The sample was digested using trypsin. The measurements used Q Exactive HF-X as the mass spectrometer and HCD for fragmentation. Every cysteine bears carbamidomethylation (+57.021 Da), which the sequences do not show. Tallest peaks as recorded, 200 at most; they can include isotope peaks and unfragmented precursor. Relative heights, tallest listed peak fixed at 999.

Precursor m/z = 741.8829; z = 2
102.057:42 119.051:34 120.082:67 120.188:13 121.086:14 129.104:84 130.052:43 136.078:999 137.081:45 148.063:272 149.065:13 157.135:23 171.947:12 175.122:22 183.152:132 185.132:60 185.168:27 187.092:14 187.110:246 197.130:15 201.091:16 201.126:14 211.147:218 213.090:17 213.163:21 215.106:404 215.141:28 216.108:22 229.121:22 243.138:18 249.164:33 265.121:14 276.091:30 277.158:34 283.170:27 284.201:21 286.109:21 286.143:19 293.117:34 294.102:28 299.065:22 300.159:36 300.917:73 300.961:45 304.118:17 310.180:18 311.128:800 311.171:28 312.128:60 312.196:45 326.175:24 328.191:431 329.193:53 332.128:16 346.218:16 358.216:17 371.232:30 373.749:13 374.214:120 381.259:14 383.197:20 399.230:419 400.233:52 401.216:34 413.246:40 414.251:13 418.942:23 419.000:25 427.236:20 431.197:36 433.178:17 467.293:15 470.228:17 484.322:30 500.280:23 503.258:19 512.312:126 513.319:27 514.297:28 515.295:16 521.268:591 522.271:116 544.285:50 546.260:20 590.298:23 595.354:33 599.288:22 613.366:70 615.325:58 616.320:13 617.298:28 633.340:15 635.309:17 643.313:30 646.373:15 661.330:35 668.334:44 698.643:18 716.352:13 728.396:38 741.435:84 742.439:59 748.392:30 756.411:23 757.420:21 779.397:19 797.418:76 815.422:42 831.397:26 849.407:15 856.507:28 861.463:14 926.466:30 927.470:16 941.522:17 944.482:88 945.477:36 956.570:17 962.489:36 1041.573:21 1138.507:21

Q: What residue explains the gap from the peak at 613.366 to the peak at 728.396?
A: Measured gap 115.030 versus residue mass 115.027: a match to aspartate (D).

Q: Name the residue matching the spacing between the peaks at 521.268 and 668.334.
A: Gap 147.066: phenylalanine (F), residue mass 147.068.

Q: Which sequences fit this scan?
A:
  DVLALTDSFPLYE | 99%

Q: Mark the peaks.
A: 102.057 (Imm-E), 120.082 (Imm-F), 121.086 (Imm-F 13C), 130.052 (y(1)-H2O), 136.078 (Imm-Y), 137.081 (Imm-Y 13C), 148.063 (y(1)), 149.065 (y(1) 13C), 157.135 (internal LA-CO), 183.152 (internal PL-CO), 185.132 (internal LA), 185.168 (internal VL-CO), 187.110 (a(2)), 197.130 (internal LT-H2O), 211.147 (internal PL), 213.163 (internal VL), 215.106 (b(2)), 215.141 (internal LT), 216.108 (b(2) 13C), 249.164 (internal LY-CO), 277.158 (internal LY), 284.201 (internal VLA), 286.109 (internal TDS-H2O), 293.117 (y(2)-H2O), 304.118 (internal TDS), 310.180 (b(3)-H2O), 311.128 (y(2)), 312.128 (y(2) 13C), 328.191 (b(3)), 329.193 (b(3) 13C), 358.216 (internal FPL), 371.232 (a(4)), 374.214 (internal PLY), 399.230 (b(4)), 400.233 (b(4) 13C), 484.322 (a(5)), 503.258 (y(4)-H2O), 512.312 (b(5)), 513.319 (b(5) 13C), 521.268 (y(4)), 522.271 (y(4) 13C), 595.354 (b(6)-H2O), 613.366 (b(6)), 668.334 (y(5)), 728.396 (b(7)), 797.418 (b(8)-H2O), 815.422 (b(8)), 944.482 (b(9)-H2O), 962.489 (b(9))

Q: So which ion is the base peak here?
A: m/z 136.078 corresponds to Imm-Y, i.e. the immonium ion of tyrosine.

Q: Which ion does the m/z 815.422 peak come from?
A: m/z 815.422: b(8), the first 8 residues (DVLALTDS), charge 1+.

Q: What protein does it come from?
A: Serine hydroxymethyltransferase (glyA, A0A1D2KDI9, Brochothrix thermosphacta), residues 399 to 411.

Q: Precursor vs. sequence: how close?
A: The m/z should be 741.8718 in theory, so the error is +15.0 ppm.